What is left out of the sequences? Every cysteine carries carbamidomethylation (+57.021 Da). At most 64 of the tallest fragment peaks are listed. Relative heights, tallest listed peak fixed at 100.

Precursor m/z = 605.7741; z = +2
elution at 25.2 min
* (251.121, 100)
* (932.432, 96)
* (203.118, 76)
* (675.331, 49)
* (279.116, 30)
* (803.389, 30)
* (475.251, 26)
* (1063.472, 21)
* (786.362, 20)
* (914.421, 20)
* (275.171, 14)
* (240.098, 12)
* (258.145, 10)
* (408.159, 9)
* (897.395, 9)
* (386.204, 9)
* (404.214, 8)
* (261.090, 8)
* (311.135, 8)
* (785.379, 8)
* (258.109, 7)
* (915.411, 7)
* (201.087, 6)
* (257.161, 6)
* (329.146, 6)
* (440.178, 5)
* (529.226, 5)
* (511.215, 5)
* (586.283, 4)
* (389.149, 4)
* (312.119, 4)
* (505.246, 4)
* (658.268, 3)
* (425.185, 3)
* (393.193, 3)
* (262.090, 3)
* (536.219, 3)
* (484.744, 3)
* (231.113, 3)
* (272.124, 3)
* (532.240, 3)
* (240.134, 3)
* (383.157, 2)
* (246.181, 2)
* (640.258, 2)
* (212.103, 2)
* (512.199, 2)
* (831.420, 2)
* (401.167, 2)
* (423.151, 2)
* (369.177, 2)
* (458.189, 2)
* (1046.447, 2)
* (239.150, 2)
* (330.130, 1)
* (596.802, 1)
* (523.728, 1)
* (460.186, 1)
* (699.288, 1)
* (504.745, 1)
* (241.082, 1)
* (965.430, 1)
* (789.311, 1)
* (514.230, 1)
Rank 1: FMEQAEAEQK (prob. 0.99)
Modifications: none | Formula: C51H79N13O19S | Error: +0.0 ppm | Source protein: ATP synthase subunit K, mitochondrial (CTHT_0036790, G0S7L8) | Position in protein: 59-68 | Taxon: Chaetomium thermophilum | Precursor neutral mass: 1209.534 Da | Residues the ladder does not order: A5-E6, Q9-K10
Annotation: internal AE (201.087) | internal EQ-18 (240.098) | a2 (251.121) | y2-18 (257.161) | internal EQ (258.109) | y2-17 (258.145) | internal ME (261.090) | internal AEA (272.124) | y2 (275.171) | b2 (279.116) | internal EQA-18 (311.135) | internal EAE-18 (312.119) | internal EQA (329.146) | internal EAE (330.130) | y3-18 (386.204) | internal MEQ (389.149) | y7-18^2 (393.193) | internal AEAE (401.167) | y3 (404.214) | b3 (408.159) | internal EQAE (458.189) | internal MEQA (460.186) | y4 (475.251) | y9-17^2 (523.728) | y9^2 (532.240) | b4 (536.219) | y5-18 (586.283) | y6 (675.331) | y7-18 (785.379) | y7-17 (786.362) | y7 (803.389) | y8-18 (914.421) | y8-17 (915.411) | y8 (932.432) | y9-17 (1046.447) | y9 (1063.472)

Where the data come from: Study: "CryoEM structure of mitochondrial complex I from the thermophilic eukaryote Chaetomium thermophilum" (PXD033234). Sample organism: Thermochaetoides thermophila. Sample conditions: material: purified mitochondrial complex I. Enzyme used for proteolysis: trypsin. Precursors were fragmented using HCD; instrument: Orbitrap Fusion Lumos.